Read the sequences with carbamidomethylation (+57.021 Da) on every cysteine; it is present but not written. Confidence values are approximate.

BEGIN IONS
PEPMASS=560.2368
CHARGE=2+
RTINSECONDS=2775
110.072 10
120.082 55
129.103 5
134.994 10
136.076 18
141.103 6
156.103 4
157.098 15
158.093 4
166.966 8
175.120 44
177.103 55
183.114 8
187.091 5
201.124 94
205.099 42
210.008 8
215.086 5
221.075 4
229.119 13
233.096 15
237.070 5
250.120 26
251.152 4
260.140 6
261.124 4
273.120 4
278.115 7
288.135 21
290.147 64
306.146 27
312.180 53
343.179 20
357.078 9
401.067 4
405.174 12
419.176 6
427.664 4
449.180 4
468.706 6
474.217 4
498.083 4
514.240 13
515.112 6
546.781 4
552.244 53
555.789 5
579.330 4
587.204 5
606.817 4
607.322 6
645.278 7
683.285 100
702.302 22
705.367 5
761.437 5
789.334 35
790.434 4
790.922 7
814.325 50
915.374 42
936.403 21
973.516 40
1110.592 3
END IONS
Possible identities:
  GFTMMFDDR 0.99
Chemical formula: C48H70N12O15S2; Calculated monoisotopic mass: 1118.4525 Da; Explained intensity: 51%; Bond coverage: 7 of 8; From protein: Heterogeneous nuclear ribonucleoprotein K (HNRNPK, P61978); Stretches of unproven order: G1-F2
Fragment matches: 175.120: y1, 290.147: y2, 405.174: y3, 552.244: y4, 683.285: y5, 814.325: y6, 915.374: y7, 205.099: b2, 306.146: b3, 158.093: y1-NH3, 273.120: y2-NH3, 288.135: b3-H2O, 419.176: b4-H2O, 177.103: a2, 215.086: internal TM-H2O, 233.096: internal TM, 120.082: Imm-F

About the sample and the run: The sample derives from Homo sapiens. Precursor fragmentation: HCD.